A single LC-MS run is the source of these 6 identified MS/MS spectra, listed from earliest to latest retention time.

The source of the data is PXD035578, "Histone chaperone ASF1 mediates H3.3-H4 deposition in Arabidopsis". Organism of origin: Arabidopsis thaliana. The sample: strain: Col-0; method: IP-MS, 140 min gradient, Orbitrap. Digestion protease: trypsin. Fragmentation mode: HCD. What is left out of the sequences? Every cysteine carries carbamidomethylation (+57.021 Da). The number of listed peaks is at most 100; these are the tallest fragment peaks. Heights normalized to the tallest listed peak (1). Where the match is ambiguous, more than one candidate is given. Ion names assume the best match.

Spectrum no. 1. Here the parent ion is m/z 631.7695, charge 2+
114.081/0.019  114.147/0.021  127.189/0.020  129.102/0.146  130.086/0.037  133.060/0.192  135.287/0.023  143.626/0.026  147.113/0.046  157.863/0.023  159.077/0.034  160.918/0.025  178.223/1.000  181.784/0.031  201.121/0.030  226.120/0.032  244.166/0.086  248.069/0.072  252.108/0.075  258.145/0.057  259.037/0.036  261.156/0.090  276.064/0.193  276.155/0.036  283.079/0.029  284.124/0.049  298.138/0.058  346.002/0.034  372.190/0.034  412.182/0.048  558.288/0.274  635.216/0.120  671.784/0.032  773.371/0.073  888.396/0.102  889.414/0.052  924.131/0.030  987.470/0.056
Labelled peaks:
m/z 147.113: y1 +K
m/z 261.156: y2 +N
m/z 558.288: y5 +PAE
m/z 773.371: y7 +SQ
m/z 888.396: y8 +D
m/z 987.470: y9 +V
m/z 276.064: b2 +DC
m/z 129.102: y1-H2O
m/z 130.086: y1-NH3
m/z 372.190: y3-H2O
m/z 248.069: a2
m/z 298.138: internal PAE
m/z 412.182: internal PAEN
Candidates, best first:
- DCVDSQPAENK (prob. 99%)
Mods: only the fixed ones
Monoisotopic mass: 1261.5245 Da

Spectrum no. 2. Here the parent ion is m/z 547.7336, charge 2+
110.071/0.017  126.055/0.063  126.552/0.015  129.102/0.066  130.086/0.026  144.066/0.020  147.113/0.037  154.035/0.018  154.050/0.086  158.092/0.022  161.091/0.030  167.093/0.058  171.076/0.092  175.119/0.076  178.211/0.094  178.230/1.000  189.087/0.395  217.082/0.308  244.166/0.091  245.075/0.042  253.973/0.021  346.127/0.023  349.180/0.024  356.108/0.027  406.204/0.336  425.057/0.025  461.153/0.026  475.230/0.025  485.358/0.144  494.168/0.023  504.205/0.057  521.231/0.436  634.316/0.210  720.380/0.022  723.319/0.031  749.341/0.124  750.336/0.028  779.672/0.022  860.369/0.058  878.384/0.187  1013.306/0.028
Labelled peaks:
m/z 147.113: y1 +K
m/z 634.316: y6
m/z 749.341: y7 +D
m/z 878.384: y8 +E
m/z 217.082: b2 +SE
m/z 346.127: b3 +E
m/z 461.153: b4 +D
m/z 129.102: y1-H2O
m/z 130.086: y1-NH3
m/z 860.369: y8-H2O
m/z 189.087: a2
Candidates, best first:
- SEEDGNNTTK (prob. 90%)
Mods: none
Monoisotopic mass: 1093.4524 Da

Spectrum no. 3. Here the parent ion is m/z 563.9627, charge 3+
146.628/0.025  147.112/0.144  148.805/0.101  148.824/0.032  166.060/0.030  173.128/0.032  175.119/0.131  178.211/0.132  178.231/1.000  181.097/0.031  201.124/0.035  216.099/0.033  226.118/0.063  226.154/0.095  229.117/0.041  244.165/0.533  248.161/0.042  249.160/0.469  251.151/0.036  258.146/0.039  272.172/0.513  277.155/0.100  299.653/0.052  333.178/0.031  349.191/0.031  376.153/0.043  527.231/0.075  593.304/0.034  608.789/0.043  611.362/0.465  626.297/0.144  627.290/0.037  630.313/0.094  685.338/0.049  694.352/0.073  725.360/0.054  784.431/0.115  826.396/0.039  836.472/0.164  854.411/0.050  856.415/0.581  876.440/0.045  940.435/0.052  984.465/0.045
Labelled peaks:
m/z 147.112: y1 +K
m/z 244.165: y2 +P
m/z 611.362: y5 +PNR
m/z 836.472: y7 +PQ
m/z 251.151: b2 +IH
m/z 527.231: b4 +M[Oxidation]E
m/z 626.297: b5 +V
m/z 725.360: b6 +V
m/z 854.411: b7 +E
m/z 226.154: y2-H2O
m/z 376.153: internal M[Oxidation]EV
Candidates, best first:
- IHM[Oxidation]EVVEPQPNRPK (prob. 99%)
Mods: oxidation on M3
Monoisotopic mass: 1688.8668 Da

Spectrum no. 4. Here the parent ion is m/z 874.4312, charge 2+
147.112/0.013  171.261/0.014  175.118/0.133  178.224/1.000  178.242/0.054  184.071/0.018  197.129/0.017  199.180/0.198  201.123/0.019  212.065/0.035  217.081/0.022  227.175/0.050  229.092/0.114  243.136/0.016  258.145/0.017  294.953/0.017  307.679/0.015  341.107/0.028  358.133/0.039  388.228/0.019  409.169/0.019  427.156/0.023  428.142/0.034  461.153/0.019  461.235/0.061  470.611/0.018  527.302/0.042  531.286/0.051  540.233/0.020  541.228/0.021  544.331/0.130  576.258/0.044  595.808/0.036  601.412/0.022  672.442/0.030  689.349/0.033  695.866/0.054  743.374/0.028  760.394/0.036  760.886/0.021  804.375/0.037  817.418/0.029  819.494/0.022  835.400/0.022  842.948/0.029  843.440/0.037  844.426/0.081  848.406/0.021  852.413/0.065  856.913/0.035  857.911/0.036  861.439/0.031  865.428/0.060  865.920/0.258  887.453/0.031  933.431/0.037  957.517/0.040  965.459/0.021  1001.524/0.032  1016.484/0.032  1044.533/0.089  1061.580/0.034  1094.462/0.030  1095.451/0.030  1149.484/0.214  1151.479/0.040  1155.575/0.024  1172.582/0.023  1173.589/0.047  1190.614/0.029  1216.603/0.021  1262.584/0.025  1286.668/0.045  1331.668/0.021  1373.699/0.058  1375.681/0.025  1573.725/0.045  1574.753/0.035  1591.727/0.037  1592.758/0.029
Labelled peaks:
m/z 175.118: y1 +R
m/z 544.331: y4 +NVR
m/z 760.394: y6 +TD
m/z 861.439: y7 +T
m/z 1061.580: y9 +SL
m/z 531.286: y9 2+
m/z 1190.614: y10 +E
m/z 595.808: y10 2+
m/z 695.866: y12 2+ +SL
m/z 817.418: y14 2+ +NE
m/z 229.092: b2 +NN
m/z 358.133: b3 +E
m/z 1573.725: b14
m/z 527.302: y4-NH3
m/z 743.374: y6-NH3
m/z 843.440: y7-H2O
m/z 844.426: y7-NH3
m/z 957.517: y8-NH3
m/z 1044.533: y9-NH3
m/z 1172.582: y10-H2O
m/z 1173.589: y10-NH3
m/z 1286.668: y11-NH3
m/z 1373.699: y12-NH3
m/z 212.065: b2-NH3
m/z 341.107: b3-NH3
m/z 427.156: b4-H2O
m/z 428.142: b4-NH3
m/z 540.233: b5-H2O
m/z 541.228: b5-NH3
m/z 865.428: p-H2O 2+
m/z 865.920: p-NH3 2+
Candidates, best first:
- NNESLESLTTDNVRR (prob. 99%)
Mods: none
Monoisotopic mass: 1746.8497 Da
Protein: DEAD-box ATP-dependent RNA helicase 39 (RH39, Q56X76)

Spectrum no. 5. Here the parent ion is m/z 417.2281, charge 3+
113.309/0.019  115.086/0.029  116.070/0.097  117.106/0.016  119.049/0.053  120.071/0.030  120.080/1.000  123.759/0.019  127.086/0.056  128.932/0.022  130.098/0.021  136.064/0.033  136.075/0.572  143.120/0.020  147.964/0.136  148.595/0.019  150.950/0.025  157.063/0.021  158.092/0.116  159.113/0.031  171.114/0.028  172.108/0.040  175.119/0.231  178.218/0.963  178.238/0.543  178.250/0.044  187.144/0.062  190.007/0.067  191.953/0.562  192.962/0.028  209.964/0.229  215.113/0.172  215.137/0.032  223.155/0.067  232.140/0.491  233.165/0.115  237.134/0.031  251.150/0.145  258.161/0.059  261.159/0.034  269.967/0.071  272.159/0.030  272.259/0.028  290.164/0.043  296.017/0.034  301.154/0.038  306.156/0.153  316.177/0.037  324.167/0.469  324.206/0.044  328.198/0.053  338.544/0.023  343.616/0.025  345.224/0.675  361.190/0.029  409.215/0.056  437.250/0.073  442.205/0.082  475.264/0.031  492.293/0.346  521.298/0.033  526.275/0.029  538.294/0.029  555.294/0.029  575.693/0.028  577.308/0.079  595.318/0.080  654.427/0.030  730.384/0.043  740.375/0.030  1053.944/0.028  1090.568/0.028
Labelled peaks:
m/z 175.119: y1 +R
m/z 232.140: y2 +G
m/z 345.224: y3 +L
m/z 492.293: y4 +F
m/z 324.167: b3 +SVH
m/z 437.250: b4 +L
m/z 538.294: b5 +T
m/z 595.318: b6 +G
m/z 158.092: y1-NH3
m/z 215.113: y2-NH3
m/z 328.198: y3-NH3
m/z 475.264: y4-NH3
m/z 306.156: b3-H2O
m/z 577.308: b6-H2O
m/z 740.375: b7-H2O
m/z 159.113: a2
m/z 171.114: internal LG
m/z 187.144: internal LT-CO
m/z 215.137: internal LT
m/z 223.155: internal HL-CO
m/z 233.165: internal FL-CO
m/z 237.134: internal VH
m/z 251.150: internal HL
m/z 261.159: internal FL
m/z 272.159: internal LTG
m/z 120.080: imm(F)
m/z 136.075: imm(Y)
Candidates, best first:
- SVHLTGYFLGR (prob. 99%)
Mods: none
Monoisotopic mass: 1248.6615 Da

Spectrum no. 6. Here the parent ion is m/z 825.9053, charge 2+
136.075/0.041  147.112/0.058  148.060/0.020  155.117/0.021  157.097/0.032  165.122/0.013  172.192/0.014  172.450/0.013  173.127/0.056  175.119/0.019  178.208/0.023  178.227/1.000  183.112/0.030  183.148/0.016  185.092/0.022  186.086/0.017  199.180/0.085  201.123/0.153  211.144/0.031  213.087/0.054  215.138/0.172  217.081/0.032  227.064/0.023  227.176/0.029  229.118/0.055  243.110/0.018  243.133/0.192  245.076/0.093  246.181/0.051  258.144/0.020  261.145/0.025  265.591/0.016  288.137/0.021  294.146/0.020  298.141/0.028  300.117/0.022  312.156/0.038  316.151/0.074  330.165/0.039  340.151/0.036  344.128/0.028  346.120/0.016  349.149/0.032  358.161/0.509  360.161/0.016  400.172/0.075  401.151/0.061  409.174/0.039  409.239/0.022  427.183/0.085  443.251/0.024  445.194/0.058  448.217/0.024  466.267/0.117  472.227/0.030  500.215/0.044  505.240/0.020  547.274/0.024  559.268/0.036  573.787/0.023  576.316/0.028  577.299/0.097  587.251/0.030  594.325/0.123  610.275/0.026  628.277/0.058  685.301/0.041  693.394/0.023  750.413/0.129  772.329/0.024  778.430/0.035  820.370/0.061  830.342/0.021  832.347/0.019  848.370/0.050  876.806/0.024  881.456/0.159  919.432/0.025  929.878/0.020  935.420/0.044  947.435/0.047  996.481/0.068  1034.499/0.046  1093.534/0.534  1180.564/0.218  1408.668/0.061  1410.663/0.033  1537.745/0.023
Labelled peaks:
m/z 147.112: y1 +K
m/z 246.181: y2 +V
m/z 409.239: y3 +Y
m/z 466.267: y4 +G
m/z 594.325: y5 +Q
m/z 693.394: y6 +V
m/z 750.413: y7 +G
m/z 881.456: y8 +M
m/z 996.481: y9 +D
m/z 1093.534: y10 +P
m/z 547.274: y10 2+
m/z 1180.564: y11 +S
m/z 1408.668: y13 +DL
m/z 243.133: b2 +IE
m/z 358.161: b3 +D
m/z 577.299: y5-NH3
m/z 340.151: b3-H2O
m/z 215.138: a2
m/z 330.165: a3
m/z 157.097: internal GV
m/z 173.127: internal LS-CO
m/z 183.112: internal LS-H2O
m/z 185.092: internal SP
m/z 186.086: internal QG
m/z 201.123: internal LS
m/z 213.087: internal PD
m/z 217.081: internal ED-CO
m/z 227.064: internal ED-H2O
m/z 229.118: internal DL
m/z 245.076: internal ED
m/z 288.137: internal MGV
m/z 298.141: internal DLS-H2O
m/z 300.117: internal SPD
m/z 316.151: internal DLS
m/z 344.128: internal PDM
m/z 349.149: internal QGY
m/z 401.151: internal PDMG
m/z 445.194: internal EDLS
m/z 448.217: internal VQGY
m/z 500.215: internal PDMGV
m/z 628.277: internal PDMGVQ
m/z 136.075: imm(Y)
Candidates, best first:
- IEDLSPDMGVQGYVK (prob. 99%)
Mods: none
Monoisotopic mass: 1649.7971 Da